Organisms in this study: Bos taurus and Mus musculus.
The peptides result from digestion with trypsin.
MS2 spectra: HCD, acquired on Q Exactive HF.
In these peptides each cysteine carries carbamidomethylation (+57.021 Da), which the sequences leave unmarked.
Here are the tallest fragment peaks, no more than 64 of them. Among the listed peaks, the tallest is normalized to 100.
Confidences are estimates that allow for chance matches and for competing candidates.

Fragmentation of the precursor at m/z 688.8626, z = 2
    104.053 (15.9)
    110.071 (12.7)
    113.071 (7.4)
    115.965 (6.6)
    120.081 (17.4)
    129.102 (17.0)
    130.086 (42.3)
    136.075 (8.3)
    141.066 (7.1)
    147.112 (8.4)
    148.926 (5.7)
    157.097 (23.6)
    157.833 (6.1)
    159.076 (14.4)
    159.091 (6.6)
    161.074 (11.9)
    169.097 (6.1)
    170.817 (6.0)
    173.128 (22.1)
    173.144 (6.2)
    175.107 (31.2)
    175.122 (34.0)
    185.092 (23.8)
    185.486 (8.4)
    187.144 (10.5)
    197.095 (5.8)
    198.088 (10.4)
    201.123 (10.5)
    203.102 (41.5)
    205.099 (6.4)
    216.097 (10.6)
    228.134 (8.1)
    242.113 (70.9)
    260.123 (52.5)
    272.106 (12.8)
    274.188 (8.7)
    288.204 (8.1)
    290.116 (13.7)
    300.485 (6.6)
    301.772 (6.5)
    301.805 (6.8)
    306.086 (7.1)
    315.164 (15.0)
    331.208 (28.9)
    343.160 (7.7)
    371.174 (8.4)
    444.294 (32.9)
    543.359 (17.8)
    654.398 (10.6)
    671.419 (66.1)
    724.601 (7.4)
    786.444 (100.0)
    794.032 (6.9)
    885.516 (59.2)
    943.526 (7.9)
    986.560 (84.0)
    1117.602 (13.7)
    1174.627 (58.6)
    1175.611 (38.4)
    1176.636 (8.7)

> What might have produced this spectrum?
TTGMTVDQVLGVR
Confidence in the match: 0.99

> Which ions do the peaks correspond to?
immonium M at 104.053 | int GV-CO at 129.102 | int TG-H2O at 141.066 | int GV at 157.097 | int TG at 159.076 | int TV-CO at 173.128 | a2 at 175.107 | y1 at 175.122 | b2-H2O at 185.092 | int TV at 201.123 | b2 at 203.102 | int QV at 228.134 | b3-H2O at 242.113 | b3 at 260.123 | int TGM-H2O at 272.106 | y2 at 274.188 | int TGM at 290.116 | y3 at 331.208 | int VDQ at 343.160 | y4 at 444.294 | y5 at 543.359 | y6-NH3 at 654.398 | y6 at 671.419 | y7 at 786.444 | y8 at 885.516 | y9 at 986.560 | y10 at 1117.602 | y11 at 1174.627

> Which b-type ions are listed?
b2 and b3.

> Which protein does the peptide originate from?
Centrosomal protein of 290 kDa (Cep290, Q6A078, Mus musculus), residues 1960 to 1972.

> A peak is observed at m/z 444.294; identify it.
Assignment for m/z 444.294: y4, i.e. the last 4 residues (LGVR), charge 1+.

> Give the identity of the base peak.
m/z 786.444, ion y7, the last 7 residues (DQVLGVR), charge 1+.